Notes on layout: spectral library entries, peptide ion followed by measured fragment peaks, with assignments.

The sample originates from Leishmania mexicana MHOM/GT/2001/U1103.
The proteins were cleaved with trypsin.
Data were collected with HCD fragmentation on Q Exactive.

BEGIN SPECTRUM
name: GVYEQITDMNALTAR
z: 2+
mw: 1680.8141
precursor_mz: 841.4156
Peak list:
'187.0719' '0.04'; '187.1446' '0.02'; '197.1287' '0.05'; '201.1232' '0.04'
'212.1035' '0.02'; '214.1549' '0.08' internal QI-CO; '217.0819' '0.02' internal TD; '219.0795' '0.02'
'225.1597' '0.02'; '240.0969' '0.10' internal EQ-H2O; '240.1357' '0.02'; '242.1502' '0.03' internal QI
'243.1102' '0.02'; '245.1288' '0.02'; '246.1559' '0.11' y2; '258.1093' '0.05' internal EQ
'265.1178' '0.16' internal YE-CO; '272.1716' '0.04'; '275.1396' '0.08'; '282.1797' '0.02'
'286.1386' '0.13'; '293.1130' '0.33' internal YE; '310.1392' '0.03'; '320.1614' '0.13' b3
'330.1782' '0.03' y3-NH3; '339.1675' '0.03'; '347.2043' '0.10' y3; '353.1802' '0.02'
'353.2193' '0.03'; '369.1781' '0.09'; '381.2139' '0.03'; '383.1924' '0.02'
'390.2097' '0.03'; '403.1612' '0.02'; '421.1677' '0.17'; '449.2049' '0.04' b4
'460.2885' '0.08' y4; '468.2480' '0.09'; '505.2388' '0.04'; '531.3241' '0.10' y5
'533.2035' '0.04'; '645.3693' '0.14' y6; '776.4066' '0.50' y7; '860.4633' '0.02'
'891.4383' '0.28' y8; '948.4567' '0.04'; '955.5210' '0.10'; '974.5413' '0.02'
'992.2777' '0.03'; '992.4832' '1.00' y9; '1097.4933' '0.08'; '1098.4847' '0.26'
'1105.5658' '0.54' y10; '1215.6099' '0.03' y11-H2O; '1216.6082' '0.14' y11-NH3; '1233.6245' '0.23' y11
'1254.6747' '0.04'; '1344.6423' '0.07' y12-H2O; '1362.6646' '0.18' y12; '1363.6514' '0.08'
'1367.7805' '0.03'; '1409.6833' '0.03'; '1431.0547' '0.02'; '1457.7439' '0.03'
END SPECTRUM
Reliability: almost certain

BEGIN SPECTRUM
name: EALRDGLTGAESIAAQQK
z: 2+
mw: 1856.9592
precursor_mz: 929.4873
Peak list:
'200.1025' '0.25' internal AQ; '201.0868' '0.24' b2; '239.1135' '0.14'; '239.1504' '0.32'
'240.0972' '0.13'; '240.1345' '0.44'; '257.1241' '0.13' internal QQ; '257.1601' '0.62' y2-H2O
'258.1444' '1.00' y2-NH3; '271.1401' '0.11' internal AAQ; '275.1711' '0.50' y2; '368.1931' '0.26'
'369.1775' '0.32'; '385.2184' '0.46' y3-H2O; '386.2034' '0.93' y3-NH3; '403.2321' '0.11' y3
'439.2289' '0.13'; '457.2404' '0.22' b9 2+; '470.2736' '0.10' b4; '474.2680' '0.66' y4
'545.3057' '0.54' y5; '585.2994' '0.31' b5; '591.7896' '0.23' b12-H2O 2+; '600.7954' '0.10' b12 2+
'658.3864' '0.09' y6; '727.4059' '0.09' y7-H2O; '737.3947' '0.10' b7-H2O; '755.4040' '0.26' b7
'855.4603' '0.09'; '856.4508' '0.33' b8; '899.4968' '0.54'; '912.5743' '0.12'
'913.4768' '0.27' b9; '920.9792' '0.14' precursor-NH3 2+; '956.5028' '0.13'; '984.5121' '0.42' b10
'1085.5498' '0.13' y11-H2O; '1113.5392' '0.47' b11; '1172.5894' '0.29' a12; '1182.5693' '0.58' b12-H2O
'1183.5902' '0.42'; '1200.5850' '0.85' b12; '1256.6395' '0.10' y13-NH3; '1285.6779' '0.91' a13
'1313.6799' '0.46' b13; '1340.6998' '0.11'; '1356.7124' '0.51' a14; '1357.7172' '0.69' a14 iso1
'1384.7100' '0.53' b14; '1385.7073' '0.56' b14 iso1; '1409.7437' '0.11'; '1427.7461' '0.77' a15
'1428.7479' '0.81' a15 iso1; '1455.7347' '0.49' b15; '1456.7384' '0.50' b15 iso1; '1457.7191' '0.20'
'1472.7660' '0.11'; '1473.7698' '0.12'; '1555.8052' '0.40' a16; '1556.8126' '0.60' a16 iso1
'1583.8210' '0.49' b16; '1584.8051' '0.55'; '1684.8585' '0.24'; '1712.8307' '0.10'
END SPECTRUM
Reliability: almost certain

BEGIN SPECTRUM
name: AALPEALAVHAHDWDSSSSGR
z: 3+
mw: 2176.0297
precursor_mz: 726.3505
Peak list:
'183.1132' '0.28'; '185.1287' '0.08'; '187.1443' '0.08'; '191.0851' '0.24'
'199.1077' '0.59'; '207.1127' '0.17'; '209.1034' '0.28'; '211.1439' '0.18'
'215.1390' '0.07'; '216.0985' '0.07'; '219.0797' '0.27'; '227.1024' '0.70'
'228.1343' '1.00'; '235.1076' '0.20'; '235.1444' '0.27'; '253.0937' '0.07'
'256.1661' '0.23' b3; '265.0859' '0.43'; '266.1507' '0.08'; '297.1565' '0.09'
'298.1392' '0.80' internal PEA; '308.1721' '0.31' internal AVH; '315.1657' '0.10'; '329.1265' '0.33'
'348.1361' '0.09'; '352.1184' '0.17'; '363.1653' '0.10'; '369.2218' '0.07'
'383.2261' '0.18'; '385.2097' '0.08' internal EALA; '411.2255' '0.20' internal ALPE; '428.1946' '0.10'
'438.1534' '0.07'; '454.2654' '0.19' a5; '466.1523' '0.09'; '482.2618' '0.27' b5
'493.2320' '0.08' y5; '499.1862' '0.10'; '563.3291' '0.08'; '580.2674' '0.79' y6
'581.2636' '0.18'; '671.2864' '0.07' y12 2+; '671.7839' '0.07' y12 2+ iso1; '690.3809' '0.09'
'695.2984' '0.20' y7; '718.3825' '0.10'; '789.4141' '0.07'; '809.4448' '0.18'
'848.3906' '0.09' y16 2+; '881.3760' '0.86' y8; '906.5044' '0.68'; '913.4207' '0.09'
'961.9424' '0.17'; '986.4827' '0.10'; '996.3954' '0.45' y9; '1019.5889' '0.21'
'1133.4634' '0.66' y10; '1134.4435' '0.51'; '1135.4692' '0.07'; '1191.6259' '0.25'
'1204.4897' '0.61' y11; '1341.5526' '0.43' y12; '1342.5640' '0.50' y12 iso1; '1441.6312' '0.10'
END SPECTRUM
Reliability: almost certain